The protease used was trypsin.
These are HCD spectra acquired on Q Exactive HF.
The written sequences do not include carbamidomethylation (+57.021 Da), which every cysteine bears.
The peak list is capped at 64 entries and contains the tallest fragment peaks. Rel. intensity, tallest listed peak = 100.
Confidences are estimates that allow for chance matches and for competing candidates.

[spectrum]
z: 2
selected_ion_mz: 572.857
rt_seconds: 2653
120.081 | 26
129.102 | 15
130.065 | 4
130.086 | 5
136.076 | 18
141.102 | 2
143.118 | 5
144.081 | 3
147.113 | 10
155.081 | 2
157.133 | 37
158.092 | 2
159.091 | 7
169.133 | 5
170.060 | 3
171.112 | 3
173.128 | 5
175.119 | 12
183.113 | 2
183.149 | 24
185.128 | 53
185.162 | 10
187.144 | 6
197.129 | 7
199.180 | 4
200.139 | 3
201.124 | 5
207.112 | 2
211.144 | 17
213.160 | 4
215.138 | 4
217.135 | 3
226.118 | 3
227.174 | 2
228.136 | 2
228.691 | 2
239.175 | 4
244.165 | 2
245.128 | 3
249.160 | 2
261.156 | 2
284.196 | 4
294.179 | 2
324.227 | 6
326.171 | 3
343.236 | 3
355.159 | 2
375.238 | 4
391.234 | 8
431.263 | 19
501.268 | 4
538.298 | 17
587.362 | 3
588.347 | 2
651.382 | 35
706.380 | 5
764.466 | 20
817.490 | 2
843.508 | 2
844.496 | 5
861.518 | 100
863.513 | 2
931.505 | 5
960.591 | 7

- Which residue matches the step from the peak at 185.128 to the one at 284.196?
  Delta = 99.068; match: valine (V) (residue mass 99.068).

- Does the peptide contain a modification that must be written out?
  None to report.

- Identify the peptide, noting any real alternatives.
  ALVPLIYTVR (confidence 99%)

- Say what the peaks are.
  imm(Y) at 136.076, a2 at 157.133, y1-NH3 at 158.092, int(VP-CO) at 169.133, int(TV-CO) at 173.128, y1 at 175.119, int(TV-H2O) at 183.113, int(PL-CO) at 183.149, b2 at 185.128, int(VP) at 197.129, int(LI-CO) at 199.180, int(TV) at 201.124, int(PL) at 211.144, int(LV) at 213.160, int(LI) at 227.174, b3 at 284.196, int(PLI) at 324.227, y3 at 375.238, y7++ at 431.263, y4 at 538.298, y5 at 651.382, y6 at 764.466, y7-H2O at 843.508, y7-NH3 at 844.496, y7 at 861.518, y8 at 960.591

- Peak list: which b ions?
  b2 and b3.

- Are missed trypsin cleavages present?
  None present.

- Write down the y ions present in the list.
  y1, y3, y4, y5, y6, y7 and y8.